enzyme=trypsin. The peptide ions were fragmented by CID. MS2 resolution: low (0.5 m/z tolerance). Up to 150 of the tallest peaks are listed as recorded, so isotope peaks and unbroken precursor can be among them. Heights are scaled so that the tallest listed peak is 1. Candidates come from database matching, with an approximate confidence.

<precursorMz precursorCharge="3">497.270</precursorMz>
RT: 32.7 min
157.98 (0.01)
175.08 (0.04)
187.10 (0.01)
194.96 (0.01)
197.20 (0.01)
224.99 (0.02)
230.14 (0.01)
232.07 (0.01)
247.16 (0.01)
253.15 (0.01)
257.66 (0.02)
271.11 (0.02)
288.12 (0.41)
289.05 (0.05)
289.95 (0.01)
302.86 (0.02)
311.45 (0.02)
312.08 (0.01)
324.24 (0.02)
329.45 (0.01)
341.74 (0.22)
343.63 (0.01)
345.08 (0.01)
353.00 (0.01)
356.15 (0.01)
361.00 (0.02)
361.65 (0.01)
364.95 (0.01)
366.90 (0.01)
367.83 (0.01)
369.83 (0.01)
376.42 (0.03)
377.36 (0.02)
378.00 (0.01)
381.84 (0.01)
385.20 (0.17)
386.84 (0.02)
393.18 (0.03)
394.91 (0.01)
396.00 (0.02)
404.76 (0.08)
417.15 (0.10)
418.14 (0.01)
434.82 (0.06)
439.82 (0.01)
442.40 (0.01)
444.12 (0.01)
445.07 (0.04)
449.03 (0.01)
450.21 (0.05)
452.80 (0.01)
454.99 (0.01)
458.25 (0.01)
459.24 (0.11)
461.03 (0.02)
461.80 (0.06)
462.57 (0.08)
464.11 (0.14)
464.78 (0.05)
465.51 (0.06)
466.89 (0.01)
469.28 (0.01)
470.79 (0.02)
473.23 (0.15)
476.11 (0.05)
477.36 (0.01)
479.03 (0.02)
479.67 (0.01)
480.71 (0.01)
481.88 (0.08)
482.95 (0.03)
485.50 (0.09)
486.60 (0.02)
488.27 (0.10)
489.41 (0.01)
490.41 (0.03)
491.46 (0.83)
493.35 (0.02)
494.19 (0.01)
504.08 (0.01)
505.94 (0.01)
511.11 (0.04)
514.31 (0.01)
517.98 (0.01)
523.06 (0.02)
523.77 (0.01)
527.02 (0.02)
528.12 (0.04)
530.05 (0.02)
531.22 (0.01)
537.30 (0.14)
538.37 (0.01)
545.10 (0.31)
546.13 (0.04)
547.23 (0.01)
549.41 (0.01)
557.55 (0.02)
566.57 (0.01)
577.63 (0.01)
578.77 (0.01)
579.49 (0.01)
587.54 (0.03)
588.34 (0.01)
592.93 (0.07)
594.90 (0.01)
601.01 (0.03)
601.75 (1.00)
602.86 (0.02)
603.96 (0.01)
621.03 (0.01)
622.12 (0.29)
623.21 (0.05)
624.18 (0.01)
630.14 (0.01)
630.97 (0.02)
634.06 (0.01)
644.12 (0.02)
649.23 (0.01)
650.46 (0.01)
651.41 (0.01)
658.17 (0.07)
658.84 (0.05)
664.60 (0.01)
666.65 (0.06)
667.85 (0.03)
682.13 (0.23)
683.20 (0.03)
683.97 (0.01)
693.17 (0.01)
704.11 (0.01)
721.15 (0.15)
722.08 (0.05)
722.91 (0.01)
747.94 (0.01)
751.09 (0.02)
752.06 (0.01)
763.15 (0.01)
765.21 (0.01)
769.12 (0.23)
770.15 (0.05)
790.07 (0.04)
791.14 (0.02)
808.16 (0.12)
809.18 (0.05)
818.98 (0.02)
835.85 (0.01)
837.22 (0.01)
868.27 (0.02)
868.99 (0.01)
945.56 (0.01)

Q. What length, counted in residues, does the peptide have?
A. The peptide has 10 residues.

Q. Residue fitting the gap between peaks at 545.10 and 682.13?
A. The observed gap, 137.03, agrees with the residue mass of histidine (H), 137.06.

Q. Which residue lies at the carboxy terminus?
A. R, arginine.

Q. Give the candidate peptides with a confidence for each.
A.
1. (+229.16)-YTQVSHQELR [0.99]

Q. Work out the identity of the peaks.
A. y1 at 175.08; y2 at 288.12; y5^2 at 341.74; y6^2 at 385.20; b1 at 393.18; b5^2 at 404.76; y3 at 417.15; y3+i at 418.14; b6-18^2 at 464.11; b6^2 at 473.23; b2-18 at 476.11; precursor-18^3 at 491.46; b7^2 at 537.30; y4 at 545.10; y4+i at 546.13; b8^2 at 601.75; b3 at 622.12; b3+i at 623.21; b9^2 at 658.17; y5 at 682.13; y5+i at 683.20; b4 at 721.15; b4+i at 722.08; y6 at 769.12; y6+i at 770.15; b5 at 808.16; b5+i at 809.18

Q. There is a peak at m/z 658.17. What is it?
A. That's b9^2 at m/z 658.17, in other words the first 9 residues (YTQVSHQEL), charge 2+.

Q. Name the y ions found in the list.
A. y1, y2, y3, y4, y5 and y6.